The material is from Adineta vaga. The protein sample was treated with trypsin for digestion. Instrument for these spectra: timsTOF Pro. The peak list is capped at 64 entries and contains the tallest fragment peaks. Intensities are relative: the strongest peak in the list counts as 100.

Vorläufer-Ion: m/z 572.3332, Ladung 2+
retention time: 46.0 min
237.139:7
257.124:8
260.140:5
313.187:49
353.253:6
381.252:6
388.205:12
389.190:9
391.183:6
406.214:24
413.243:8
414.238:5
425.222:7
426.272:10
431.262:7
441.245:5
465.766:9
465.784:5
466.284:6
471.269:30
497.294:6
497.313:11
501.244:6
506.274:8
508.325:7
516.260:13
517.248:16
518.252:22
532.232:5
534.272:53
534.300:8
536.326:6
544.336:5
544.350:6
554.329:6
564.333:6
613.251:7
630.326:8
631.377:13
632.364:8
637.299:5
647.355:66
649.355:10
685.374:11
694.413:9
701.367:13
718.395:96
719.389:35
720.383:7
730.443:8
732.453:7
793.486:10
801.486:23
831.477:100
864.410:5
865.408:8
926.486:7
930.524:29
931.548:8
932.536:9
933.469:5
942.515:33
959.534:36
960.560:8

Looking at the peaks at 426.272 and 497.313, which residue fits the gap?
The interval measures 71.041 and matches alanine (A), residue mass 71.037.

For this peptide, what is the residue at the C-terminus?
K, that is, lysine.

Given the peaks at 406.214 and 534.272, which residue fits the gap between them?
The gap amounts to 128.058; the matching residue is glutamine (Q) at residue mass 128.059.

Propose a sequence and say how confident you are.
ALQIAIQQMK (prob. 0.99)

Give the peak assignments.
y3 (406.214), y4 (534.272), y5 (647.355), y6 (718.395), y7 (831.477), y8 (959.534), b3 (313.187), b4 (426.272), b5 (497.313), y3-H2O (388.205), y3-NH3 (389.190), y4-H2O (516.260), y4-NH3 (517.248), y5-NH3 (630.326), y6-NH3 (701.367), y8-NH3 (942.515), int QQ (257.124), int AIQQ (441.245)

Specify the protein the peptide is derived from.
Uncharacterized protein (EDS130_LOCUS9672, A0A813ZHC7, Adineta ricciae), residues 130 to 139.